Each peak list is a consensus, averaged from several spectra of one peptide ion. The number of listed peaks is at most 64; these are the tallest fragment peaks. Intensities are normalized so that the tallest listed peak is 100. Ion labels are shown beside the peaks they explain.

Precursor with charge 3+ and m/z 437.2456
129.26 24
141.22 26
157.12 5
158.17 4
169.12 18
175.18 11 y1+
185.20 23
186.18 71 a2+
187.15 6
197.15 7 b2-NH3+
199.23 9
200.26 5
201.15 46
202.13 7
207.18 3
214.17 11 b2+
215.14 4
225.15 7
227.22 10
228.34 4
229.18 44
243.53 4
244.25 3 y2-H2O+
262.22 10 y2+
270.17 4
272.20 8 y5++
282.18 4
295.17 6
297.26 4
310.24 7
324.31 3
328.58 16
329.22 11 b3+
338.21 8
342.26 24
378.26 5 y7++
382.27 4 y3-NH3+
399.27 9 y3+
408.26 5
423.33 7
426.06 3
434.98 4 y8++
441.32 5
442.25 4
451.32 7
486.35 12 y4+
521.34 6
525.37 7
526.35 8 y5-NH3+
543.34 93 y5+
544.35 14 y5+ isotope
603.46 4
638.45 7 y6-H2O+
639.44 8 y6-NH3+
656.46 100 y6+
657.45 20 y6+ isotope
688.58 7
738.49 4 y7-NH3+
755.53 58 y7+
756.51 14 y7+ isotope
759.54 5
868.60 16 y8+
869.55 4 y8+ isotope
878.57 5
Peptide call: NVDLLVLGSHSR (very strong, 99%)
Intensity explained: 57% | Backbone bonds with an ion: 10 of 11 | Residues whose order the peaks leave open: N1-V2

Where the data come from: Species of origin: Zea mays. Fragmentation = HCD. The fragment scans are low resolution (about ±0.5 m/z).